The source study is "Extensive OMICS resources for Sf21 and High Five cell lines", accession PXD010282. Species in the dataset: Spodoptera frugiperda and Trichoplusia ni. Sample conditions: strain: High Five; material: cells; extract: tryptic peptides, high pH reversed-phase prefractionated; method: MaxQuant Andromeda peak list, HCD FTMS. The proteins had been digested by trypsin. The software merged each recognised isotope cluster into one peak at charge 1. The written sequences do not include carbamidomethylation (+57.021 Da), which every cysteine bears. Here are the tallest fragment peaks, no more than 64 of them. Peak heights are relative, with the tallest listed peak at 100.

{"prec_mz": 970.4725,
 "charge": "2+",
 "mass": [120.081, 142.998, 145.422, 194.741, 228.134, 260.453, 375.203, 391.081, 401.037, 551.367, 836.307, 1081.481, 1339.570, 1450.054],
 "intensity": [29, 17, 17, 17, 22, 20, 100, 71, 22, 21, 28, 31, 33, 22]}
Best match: NLFLIEEPEDFMTDVK
Probability correct: 90%
Formula: C88H134N18O29S | Monoisotopic mass: 1938.9285 Da | Precursor error: +1.0 ppm | Bond coverage: 4 of 15 | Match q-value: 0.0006 | Measured neutral mass: 1938.930 Da
Identified fragments: 120.081 imm. F, 228.134 b2, 375.203 b3, 1081.481 y9, 1339.570 y11